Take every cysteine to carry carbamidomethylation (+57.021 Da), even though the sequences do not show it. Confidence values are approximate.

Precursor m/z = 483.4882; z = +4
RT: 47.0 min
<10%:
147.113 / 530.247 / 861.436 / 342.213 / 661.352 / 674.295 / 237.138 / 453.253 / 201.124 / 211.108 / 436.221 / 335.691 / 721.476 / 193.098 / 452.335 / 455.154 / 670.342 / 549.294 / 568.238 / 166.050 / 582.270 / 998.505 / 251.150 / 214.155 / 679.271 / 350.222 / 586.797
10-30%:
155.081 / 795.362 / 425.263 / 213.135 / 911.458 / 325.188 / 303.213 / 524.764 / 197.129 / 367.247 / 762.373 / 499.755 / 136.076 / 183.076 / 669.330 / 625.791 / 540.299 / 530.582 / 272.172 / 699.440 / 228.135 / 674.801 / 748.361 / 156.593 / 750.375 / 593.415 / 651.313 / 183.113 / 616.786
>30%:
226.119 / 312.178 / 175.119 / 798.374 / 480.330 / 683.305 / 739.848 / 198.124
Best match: (+26.02)-AQVQLDSDHLEEDIHR (prob. 85%)
Mods: an acetaldehyde adduct on the N-terminus
Precursor mass error: +2.9 ppm
Share of listed intensity explained: 56%
Bond coverage: 13 of 15
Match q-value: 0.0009
Precursor neutral mass: 1929.924 Da
Identified fragments:
| m/z | ion |
|---|---|
| 226.119 | b2 |
| 312.178 | y2 |
| 175.119 | y1 |
| 798.374 | y6 |
| 683.305 | y11++ |
| 739.848 | y12++ |
| 198.124 | a2 |
| 795.362 | y13-NH3++ |
| 425.263 | y3 |
| 213.135 | y3++ |
| 911.458 | y7 |
| 325.188 | b3 |
| 524.764 | y8++ |
| 669.330 | y5 |
| 625.791 | y10++ |
| 228.135 | internal QV |
| 674.801 | y11-H2O++ isotope |
| 156.593 | y2++ |
| 750.375 | b7-H2O |
| 616.786 | y10-H2O++ |
| 674.295 | y11-H2O++ |
| 436.221 | b4-NH3 |
| 455.154 | internal DSDH |
| 582.270 | y9++ |
| 251.150 | internal HL |

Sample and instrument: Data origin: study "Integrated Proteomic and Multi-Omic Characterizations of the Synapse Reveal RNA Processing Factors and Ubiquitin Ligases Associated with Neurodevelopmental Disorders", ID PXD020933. Organisms in this study: Homo sapiens and Mus musculus. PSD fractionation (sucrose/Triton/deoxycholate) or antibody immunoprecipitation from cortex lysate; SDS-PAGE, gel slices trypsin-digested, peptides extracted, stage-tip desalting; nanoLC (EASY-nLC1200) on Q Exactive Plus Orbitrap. Sample details: strain: hiPSC-derived induced neurons; material: induced neurons; time: 3 weeks; extract: postsynaptic density fraction. Protein digestion was performed with trypsin. Acquired with HCD fragmentation.